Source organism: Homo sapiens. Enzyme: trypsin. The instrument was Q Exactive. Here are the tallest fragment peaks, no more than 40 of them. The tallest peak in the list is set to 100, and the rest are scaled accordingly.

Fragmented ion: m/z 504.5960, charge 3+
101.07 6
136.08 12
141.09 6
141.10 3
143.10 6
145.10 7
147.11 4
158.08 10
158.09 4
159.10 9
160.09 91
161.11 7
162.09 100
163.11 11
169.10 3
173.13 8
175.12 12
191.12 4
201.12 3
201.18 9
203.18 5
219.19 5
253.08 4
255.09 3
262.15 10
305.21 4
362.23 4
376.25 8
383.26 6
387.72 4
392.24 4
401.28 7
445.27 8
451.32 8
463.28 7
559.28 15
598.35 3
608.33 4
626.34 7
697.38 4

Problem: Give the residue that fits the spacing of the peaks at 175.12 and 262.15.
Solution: The residue mass of serine (S) is 87.03, which matches the gap of 87.03.

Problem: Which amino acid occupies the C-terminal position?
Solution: It is arginine (R).

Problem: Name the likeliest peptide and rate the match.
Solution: (+304.21)-ASYAQQPAESR (99%)

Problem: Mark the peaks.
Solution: 559.28 -> y_5, 136.08 -> imm Y, 175.12 -> y_1, 262.15 -> y_2, 376.25 -> b_1, 445.27 -> b_2-H2O, 626.34 -> b_3, 463.28 -> b_2, 101.07 -> imm Q, 608.33 -> b_3-H2O, 697.38 -> b_4, 158.09 -> y_1-NH3, 598.35 -> a_3

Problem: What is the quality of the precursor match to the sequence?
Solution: Calc. m/z 504.5967, error -1.4 ppm.

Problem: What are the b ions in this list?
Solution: b1, b2, b3 and b4.

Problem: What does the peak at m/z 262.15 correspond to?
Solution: m/z 262.15: y_2, the last 2 residues (SR), charge 1+.